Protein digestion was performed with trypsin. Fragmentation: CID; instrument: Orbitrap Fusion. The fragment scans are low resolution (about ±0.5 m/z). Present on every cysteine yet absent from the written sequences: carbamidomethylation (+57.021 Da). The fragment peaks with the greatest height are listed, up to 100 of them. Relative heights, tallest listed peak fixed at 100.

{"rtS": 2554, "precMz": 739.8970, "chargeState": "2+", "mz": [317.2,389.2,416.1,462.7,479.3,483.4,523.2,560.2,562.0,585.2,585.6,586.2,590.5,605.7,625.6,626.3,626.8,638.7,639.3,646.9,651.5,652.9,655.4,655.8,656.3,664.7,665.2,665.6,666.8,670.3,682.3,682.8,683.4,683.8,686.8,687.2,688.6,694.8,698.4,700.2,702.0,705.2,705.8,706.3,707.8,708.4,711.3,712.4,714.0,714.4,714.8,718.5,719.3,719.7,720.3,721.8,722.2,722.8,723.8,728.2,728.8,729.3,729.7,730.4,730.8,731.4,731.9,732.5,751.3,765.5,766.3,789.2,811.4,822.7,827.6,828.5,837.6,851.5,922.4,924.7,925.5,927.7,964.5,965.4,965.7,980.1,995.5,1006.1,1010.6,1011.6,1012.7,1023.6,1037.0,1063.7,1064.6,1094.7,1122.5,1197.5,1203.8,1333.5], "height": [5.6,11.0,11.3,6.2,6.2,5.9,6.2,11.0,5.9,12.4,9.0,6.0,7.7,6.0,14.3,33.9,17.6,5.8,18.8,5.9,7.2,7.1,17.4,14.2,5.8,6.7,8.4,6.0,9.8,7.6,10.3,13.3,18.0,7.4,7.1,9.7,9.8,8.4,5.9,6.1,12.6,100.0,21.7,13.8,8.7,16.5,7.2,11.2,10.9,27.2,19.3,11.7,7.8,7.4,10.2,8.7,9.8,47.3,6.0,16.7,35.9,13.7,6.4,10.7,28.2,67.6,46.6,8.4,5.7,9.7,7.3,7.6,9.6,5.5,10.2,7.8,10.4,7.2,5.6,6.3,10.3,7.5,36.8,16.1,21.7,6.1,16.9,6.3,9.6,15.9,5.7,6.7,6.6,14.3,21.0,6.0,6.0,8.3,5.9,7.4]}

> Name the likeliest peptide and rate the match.
SDNVVHIEPVLEK
Match probability: 0.99

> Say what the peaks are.
317.2 b3, 389.2 y3, 416.1 b4, 585.2 y5, 714.4 y6, 730.8 precursor-H2O++, 765.5 b7, 827.6 y7, 964.5 y8, 965.4 y8 13C, 1063.7 y9, 1203.8 b11

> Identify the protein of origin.
Peroxisomal ATPase PEX1 (PEX1, Q9FNP1), residues 519 to 531 (not unique: other genes encoding it, 3).

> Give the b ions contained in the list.
b3, b4, b7 and b11.